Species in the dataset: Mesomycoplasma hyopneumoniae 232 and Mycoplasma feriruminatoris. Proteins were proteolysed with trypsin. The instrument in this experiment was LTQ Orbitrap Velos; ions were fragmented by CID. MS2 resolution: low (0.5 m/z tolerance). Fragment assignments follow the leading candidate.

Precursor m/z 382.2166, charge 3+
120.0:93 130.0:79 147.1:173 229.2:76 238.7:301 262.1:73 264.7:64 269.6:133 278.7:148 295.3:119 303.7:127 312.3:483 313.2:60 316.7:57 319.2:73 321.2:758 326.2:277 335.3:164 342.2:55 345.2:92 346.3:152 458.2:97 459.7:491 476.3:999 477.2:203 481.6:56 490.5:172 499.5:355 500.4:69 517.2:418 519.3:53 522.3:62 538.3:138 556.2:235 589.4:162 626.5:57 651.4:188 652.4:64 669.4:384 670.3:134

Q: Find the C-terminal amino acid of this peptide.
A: Lysine, written K.

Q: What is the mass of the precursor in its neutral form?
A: Taking the proton mass 1.00728 off the m/z and then multiplying by 3 gives 1143.628 Da.

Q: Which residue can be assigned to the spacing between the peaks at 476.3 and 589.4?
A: Gap 113.1: leucine or isoleucine (L/I), residue mass 113.1.

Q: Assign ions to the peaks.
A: immonium F (120.0) | y_1-NH3 (130.0) | y_1 (147.1) | y_4 2+ (238.7) | y_2 (262.1) | b_5-H2O 2+ (269.6) | b_5 2+ (278.7) | y_5 2+ (295.3) | b_6-H2O 2+ (326.2) | b_6 2+ (335.3) | b_3 (342.2) | y_3-H2O (345.2) | y_4-H2O (458.2) | y_4 (476.3) | y_4 13C (477.2) | y_9 2+ (499.5) | b_5 (556.2) | y_5 (589.4) | b_6-H2O (651.4) | b_6-H2O 13C (652.4) | b_6 (669.4) | b_6 13C (670.3)

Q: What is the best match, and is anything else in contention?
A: FGHLTIITDK (0.99)